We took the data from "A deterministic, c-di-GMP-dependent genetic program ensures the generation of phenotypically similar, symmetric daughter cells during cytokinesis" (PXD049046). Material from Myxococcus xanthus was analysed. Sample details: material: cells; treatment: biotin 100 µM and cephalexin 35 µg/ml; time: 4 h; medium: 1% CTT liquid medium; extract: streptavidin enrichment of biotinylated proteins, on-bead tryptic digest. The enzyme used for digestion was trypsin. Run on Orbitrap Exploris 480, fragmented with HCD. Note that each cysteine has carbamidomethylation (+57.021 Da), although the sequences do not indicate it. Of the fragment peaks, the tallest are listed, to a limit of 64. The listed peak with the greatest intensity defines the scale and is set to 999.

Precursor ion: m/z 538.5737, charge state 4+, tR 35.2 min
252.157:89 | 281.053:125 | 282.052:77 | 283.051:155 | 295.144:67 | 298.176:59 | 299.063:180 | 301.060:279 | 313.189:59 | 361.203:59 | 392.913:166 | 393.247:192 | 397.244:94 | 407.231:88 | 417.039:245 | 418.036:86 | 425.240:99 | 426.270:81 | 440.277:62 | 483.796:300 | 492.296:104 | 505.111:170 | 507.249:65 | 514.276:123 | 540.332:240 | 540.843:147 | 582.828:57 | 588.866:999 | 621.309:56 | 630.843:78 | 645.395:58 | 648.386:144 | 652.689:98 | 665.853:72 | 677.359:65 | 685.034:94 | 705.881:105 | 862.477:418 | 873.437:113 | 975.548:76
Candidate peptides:
1) HLQIVGVDIPLSVVPVRPGR [90%]
Calculated monoisotopic mass: 2150.2688 Da | Precursor mass error: -1.4 ppm | Share of listed intensity explained: 53% | Cleavages seen: 7 of 19 | From protein: HPr kinase/phosphorylase (hprK, A0AAE6G5K8) | Protein positions: 254-273 | Organism: Myxococcus xanthus | Stretches of unproven order: H1-I4, V5-G6, V7-D8, V13-R20
Fragment annotation:
440.277 → y8 2+
483.796 → y9 2+
540.332 → y10 2+
588.866 → y11 2+
392.913 → y11 3+
645.395 → y12 2+
492.296 → b4
648.386 → b6
862.477 → b8
975.548 → b9
361.203 → b3-H2O
298.176 → PLS internal
397.244 → PLSV internal
425.240 → VDIP internal
393.247 → y11 3+ M+1